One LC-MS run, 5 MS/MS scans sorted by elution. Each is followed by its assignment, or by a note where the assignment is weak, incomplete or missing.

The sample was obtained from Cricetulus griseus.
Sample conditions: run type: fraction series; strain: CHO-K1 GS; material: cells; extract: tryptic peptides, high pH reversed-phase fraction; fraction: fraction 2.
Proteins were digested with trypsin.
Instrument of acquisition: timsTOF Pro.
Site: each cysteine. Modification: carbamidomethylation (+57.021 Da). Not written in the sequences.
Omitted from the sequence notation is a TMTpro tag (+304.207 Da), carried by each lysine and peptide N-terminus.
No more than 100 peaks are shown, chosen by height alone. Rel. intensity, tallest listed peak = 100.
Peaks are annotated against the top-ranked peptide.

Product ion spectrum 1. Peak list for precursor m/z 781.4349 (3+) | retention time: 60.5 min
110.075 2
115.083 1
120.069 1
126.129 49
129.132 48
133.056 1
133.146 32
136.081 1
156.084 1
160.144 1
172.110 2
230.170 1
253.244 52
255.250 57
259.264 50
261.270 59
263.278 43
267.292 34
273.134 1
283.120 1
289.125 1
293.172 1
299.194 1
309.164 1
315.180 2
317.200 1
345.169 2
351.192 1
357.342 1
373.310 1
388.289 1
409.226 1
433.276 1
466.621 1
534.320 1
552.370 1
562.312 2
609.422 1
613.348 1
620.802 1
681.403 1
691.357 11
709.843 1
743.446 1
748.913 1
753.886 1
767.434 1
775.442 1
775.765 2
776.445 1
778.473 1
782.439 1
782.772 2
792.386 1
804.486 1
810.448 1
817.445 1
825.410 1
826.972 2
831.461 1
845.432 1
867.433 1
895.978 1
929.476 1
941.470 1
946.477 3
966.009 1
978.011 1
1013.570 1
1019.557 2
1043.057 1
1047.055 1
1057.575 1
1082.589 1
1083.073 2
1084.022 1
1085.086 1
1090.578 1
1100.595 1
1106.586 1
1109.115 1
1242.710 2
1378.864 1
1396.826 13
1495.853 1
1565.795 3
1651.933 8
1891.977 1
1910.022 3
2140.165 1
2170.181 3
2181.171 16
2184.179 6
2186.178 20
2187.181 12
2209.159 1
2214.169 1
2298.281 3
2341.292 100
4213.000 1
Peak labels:
y2+ +TK 552.370
y3+ +E 681.403
y4+ +E 810.448
y7+ +PGK 1396.826
y10+ +PGT 1651.933
y12+ +EE 1910.022
b1+ +Q 433.276
b2+ +E 562.312
b3+ +E 691.357
b5+ +PG 845.432
b6+ +T 946.477
b10++ 831.461
b11++ +E 895.978
b12+ +T 1891.977
a2+ 534.320
parent-H2O+++ 775.442
parent-NH3+++ 775.765
reporter ion 126.129
reporter ion 129.132
reporter ion 133.146
Sequence: QEEPGTPGKEETK
Confidence in the match: 0.90

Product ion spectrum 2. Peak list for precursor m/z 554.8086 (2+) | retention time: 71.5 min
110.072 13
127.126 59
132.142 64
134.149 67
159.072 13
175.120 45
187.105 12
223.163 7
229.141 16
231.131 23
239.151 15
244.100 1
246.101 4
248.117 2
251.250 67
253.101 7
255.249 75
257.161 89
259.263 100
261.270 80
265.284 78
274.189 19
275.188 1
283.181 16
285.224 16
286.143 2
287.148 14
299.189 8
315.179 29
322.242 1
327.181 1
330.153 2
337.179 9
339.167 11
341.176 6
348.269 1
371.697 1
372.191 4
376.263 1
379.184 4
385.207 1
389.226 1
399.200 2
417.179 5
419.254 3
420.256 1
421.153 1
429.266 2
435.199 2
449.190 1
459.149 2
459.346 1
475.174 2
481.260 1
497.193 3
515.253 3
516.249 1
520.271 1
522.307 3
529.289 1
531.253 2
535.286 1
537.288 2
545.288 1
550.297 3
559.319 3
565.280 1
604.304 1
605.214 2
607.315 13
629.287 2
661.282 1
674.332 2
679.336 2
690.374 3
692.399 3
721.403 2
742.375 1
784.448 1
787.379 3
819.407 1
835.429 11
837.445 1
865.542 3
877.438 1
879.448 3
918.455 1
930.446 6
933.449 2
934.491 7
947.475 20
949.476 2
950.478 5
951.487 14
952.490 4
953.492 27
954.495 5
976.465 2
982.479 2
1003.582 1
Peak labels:
y1+ +R 175.120
y2+ +V 274.189
y5+ +GID 559.319
y6+ +M 690.374
b1+ +N 419.254
b2+ +M 550.297
b3+ +G 607.315
b5+ +ID 835.429
b6+ +V 934.491
y2-NH3+ 257.161
y3-NH3+ 372.191
a2+ 522.307
internal GIDV 385.207
internal MGID 417.179
reporter ion 127.126
reporter ion 132.142
reporter ion 134.149
b1+ M+1 420.256
Sequence: NMGIDVR
Confidence in the match: 0.90

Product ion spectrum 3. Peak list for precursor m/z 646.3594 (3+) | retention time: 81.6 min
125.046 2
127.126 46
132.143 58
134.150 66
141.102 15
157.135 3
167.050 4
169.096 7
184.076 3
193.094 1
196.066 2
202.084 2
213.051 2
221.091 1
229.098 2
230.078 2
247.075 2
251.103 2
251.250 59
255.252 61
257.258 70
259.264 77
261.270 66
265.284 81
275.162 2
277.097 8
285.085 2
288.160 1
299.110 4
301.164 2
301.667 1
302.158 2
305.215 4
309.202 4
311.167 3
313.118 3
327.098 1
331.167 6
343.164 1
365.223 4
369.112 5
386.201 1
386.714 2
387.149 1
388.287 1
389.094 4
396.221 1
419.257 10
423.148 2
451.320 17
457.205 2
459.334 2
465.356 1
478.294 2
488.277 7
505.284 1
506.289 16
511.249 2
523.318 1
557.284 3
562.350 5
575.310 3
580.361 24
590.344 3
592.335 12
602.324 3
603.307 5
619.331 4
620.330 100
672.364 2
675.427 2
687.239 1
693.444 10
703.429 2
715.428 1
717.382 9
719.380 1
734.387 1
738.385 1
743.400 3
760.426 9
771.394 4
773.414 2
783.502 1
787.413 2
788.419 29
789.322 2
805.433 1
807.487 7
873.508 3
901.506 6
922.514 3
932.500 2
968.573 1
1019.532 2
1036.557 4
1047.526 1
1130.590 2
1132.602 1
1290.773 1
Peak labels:
y1+ +K 451.320
y2+ +E 580.361
y3+ +L 693.444
y4+ +N 807.487
y5+ +D 922.514
y6+ +N 1036.557
b1+ +N 419.257
b2+ +S 506.289
b3+ +N 620.330
b4+ +P 717.382
b5+ +A 788.419
b6+ +L 901.506
y2-H2O+ 562.350
y6-NH3+ 1019.532
b2-H2O+ 488.277
b3-H2O+ 602.324
b3-NH3+ 603.307
b5-NH3+ 771.394
a2+ 478.294
a3+ 592.335
a5+ 760.426
a6+ 873.508
internal NPAL 396.221
internal LNDN 457.205
internal PALND 511.249
intact tag 305.215
reporter ion 127.126
reporter ion 132.143
reporter ion 134.150
Sequence: NSNPALNDNLEK
Confidence in the match: 0.99

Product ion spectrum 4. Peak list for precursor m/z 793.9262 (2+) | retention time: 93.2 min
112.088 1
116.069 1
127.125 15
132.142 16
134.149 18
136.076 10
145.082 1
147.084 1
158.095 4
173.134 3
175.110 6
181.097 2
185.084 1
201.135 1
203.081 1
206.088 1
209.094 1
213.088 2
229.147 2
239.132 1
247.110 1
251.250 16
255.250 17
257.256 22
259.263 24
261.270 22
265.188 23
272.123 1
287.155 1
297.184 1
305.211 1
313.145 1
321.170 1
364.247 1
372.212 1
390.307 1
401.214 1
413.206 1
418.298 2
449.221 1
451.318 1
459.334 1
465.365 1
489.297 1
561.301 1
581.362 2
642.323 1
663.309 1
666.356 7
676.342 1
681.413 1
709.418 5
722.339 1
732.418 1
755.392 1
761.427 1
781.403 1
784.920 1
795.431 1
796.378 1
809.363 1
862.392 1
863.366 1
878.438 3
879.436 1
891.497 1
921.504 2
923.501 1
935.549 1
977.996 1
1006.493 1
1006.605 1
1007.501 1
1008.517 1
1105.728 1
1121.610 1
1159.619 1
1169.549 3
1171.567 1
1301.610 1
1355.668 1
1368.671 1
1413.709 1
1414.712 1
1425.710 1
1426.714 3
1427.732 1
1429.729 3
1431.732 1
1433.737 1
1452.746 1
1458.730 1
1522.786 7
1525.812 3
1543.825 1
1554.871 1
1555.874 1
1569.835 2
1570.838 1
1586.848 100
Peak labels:
y5+ 666.356
y7+ +PD 878.438
y8+ +Q 1006.493
y9+ +Y 1169.549
b1+ +L 418.298
b2+ +Y 581.362
b3+ +Q 709.418
b5+ +PD 921.504
b6+ +S 1008.517
b7+ +L 1121.610
y1-NH3+ 158.095
y3-NH3+ 449.221
a1+ 390.307
parent-H2O++ 784.920
parent+ 1586.848
Imm-R-NH3 112.088
Imm-Y 136.076
reporter ion 127.125
reporter ion 132.142
reporter ion 134.149
y7+ M+1 879.436
Sequence: LYQPDSLQYR
Confidence in the match: 0.90

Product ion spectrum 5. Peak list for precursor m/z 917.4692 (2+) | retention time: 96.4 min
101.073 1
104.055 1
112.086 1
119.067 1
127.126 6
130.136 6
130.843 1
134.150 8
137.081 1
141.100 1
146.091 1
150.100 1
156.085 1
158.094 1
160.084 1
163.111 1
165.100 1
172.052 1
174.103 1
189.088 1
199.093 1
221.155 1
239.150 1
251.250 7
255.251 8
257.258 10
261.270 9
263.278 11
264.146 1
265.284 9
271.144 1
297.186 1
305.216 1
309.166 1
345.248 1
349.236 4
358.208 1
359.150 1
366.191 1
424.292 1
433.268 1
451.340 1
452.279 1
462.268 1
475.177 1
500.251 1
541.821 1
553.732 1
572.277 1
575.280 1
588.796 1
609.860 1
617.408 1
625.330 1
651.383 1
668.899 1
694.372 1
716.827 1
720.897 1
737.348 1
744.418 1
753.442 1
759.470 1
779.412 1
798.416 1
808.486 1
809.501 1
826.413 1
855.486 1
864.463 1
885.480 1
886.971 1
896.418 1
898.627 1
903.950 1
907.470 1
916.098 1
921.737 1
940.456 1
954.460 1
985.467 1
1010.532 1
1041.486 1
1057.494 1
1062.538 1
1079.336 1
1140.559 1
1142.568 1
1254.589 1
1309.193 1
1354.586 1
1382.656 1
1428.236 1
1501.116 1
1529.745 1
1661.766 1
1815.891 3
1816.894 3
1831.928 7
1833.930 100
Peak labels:
y4+ 462.268
y5+ +Y 625.330
y8+ +EAE 954.460
y9+ +S 1041.486
y10+ +V 1140.559
y11+ +N 1254.589
y12+ +Q 1382.656
b1+ +F 452.279
b3+ +QN 694.372
y1-NH3+ 158.094
y3-NH3+ 358.208
y6-NH3+ 737.348
b7-H2O+ 1062.538
a1+ 424.292
parent+ 1833.930
Imm-R-NH3 112.086
intact tag 305.216
reporter ion 127.126
reporter ion 130.136
reporter ion 134.150
Sequence: FQNVSEAEYSSIR
Confidence in the match: 0.60